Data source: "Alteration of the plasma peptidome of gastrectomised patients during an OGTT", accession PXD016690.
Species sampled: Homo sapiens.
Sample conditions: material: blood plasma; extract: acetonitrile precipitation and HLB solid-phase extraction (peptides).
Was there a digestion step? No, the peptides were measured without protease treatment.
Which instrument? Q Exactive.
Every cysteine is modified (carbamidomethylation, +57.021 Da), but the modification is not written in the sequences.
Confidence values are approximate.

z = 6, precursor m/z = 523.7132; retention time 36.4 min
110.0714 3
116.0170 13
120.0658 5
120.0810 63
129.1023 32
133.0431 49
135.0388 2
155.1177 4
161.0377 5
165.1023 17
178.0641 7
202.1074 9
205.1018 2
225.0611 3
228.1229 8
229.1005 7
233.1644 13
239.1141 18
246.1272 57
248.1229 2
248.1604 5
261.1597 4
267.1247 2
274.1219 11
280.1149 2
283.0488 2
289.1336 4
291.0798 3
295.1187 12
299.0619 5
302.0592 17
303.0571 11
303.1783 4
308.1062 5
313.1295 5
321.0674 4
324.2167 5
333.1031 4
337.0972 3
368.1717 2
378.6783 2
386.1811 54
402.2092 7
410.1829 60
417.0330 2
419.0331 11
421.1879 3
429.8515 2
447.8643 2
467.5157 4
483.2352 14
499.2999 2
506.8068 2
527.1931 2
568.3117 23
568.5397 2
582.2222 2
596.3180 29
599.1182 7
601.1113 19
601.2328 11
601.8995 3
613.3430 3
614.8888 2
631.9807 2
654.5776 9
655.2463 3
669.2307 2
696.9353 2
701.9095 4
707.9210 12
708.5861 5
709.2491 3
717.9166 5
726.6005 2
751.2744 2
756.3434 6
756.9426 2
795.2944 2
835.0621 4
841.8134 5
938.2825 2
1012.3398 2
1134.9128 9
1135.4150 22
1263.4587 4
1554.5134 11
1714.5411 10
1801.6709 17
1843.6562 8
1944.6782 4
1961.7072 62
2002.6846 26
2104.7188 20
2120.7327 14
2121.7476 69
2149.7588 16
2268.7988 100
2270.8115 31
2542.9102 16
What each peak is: 120.0658: y1; 248.1604: y2; 429.8515: y10^3; 582.2222: y13^3; 1801.6709: y14; 601.2328: y14^3; 1961.7072: y15; 654.5776: y15^3; 2121.7476: y16; 707.9210: y16^3; 2268.7988: y17; 1134.9128: y17^2; 756.9426: y17^3; 239.1141: b2; 386.1811: b3; 483.2352: b4; 596.3180: b5; 756.3434: b6; 378.6783: b6^2; 1944.6782: y15-NH3; 2104.7188: y16-NH3; 368.1717: b3-H2O; 233.1644: internal-IF-CO; 246.1272: internal-IC-CO; 261.1597: internal-IF; 274.1219: internal-IC; 289.1336: internal-KC; 308.1062: internal-FC; 321.0674: internal-CC; 421.1879: internal-CIF; 110.0714: H immonium; 120.0810: F immonium; 133.0431: C(cam) immonium; 1135.4150: y17^2 13C
Proposed peptide: THFPICIFCCGCCHRSKCGMCCKT
Posterior probability: 0.99
PTMs: only the fixed ones
Theoretical neutral mass: 3136.2331 Da
Share of listed intensity explained: 57%
Backbone bonds with an ion: 13 of 23
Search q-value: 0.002
Source protein: Hepcidin (HAMP, P81172)
Position in protein: 61-84
Organism: Homo sapiens
Order taken from the database: T1-H2, C12-H14, R15-C22